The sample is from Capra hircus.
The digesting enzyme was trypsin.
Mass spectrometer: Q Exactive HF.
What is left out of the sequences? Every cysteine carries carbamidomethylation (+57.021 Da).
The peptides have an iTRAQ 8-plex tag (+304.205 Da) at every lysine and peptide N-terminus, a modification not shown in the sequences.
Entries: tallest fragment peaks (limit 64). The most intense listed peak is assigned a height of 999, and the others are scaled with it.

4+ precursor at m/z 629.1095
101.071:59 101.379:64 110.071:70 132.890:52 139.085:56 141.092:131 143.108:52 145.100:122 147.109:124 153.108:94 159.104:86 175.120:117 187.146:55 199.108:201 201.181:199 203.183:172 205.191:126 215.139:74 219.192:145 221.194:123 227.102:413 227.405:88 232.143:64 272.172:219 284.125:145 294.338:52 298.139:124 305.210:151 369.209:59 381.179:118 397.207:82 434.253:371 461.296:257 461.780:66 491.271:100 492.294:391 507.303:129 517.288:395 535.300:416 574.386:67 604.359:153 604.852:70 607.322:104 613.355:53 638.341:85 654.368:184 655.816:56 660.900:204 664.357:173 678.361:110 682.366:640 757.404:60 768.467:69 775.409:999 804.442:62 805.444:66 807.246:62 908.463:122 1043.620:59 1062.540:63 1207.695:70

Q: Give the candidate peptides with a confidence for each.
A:
  ETFPEATIIKPADIFGR - confident

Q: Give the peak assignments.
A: 175.120 = y(1), 199.108 = internal PE-CO, 215.139 = internal TI, 227.102 = internal PE, 232.143 = y(2), 284.125 = internal PAD, 298.139 = internal PEA, 305.210 = cleaved tag, 397.207 = internal PADI, 434.253 = b(1), 492.294 = y(4), 507.303 = a(2), 517.288 = b(2)-H2O, 535.300 = b(2), 604.359 = y(8)(2+), 607.322 = y(5), 654.368 = a(3), 660.900 = y(9)(2+), 664.357 = b(3)-H2O, 678.361 = y(6), 682.366 = b(3), 757.404 = y(7)-H2O, 775.409 = y(7), 908.463 = b(5), 1062.540 = b(7)-H2O, 1207.695 = y(8)

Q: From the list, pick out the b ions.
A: b1, b2, b3 and b5.

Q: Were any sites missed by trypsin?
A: Zero missed sites.

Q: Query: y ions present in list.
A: y1, y2, y4, y5, y6, y7, y8 and y9.

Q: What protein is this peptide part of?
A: NADH dehydrogenase [ubiquinone] 1 alpha subcomplex subunit 9, mitochondrial (NDUFA9, A0A8C2QSR2), residues 225 to 241.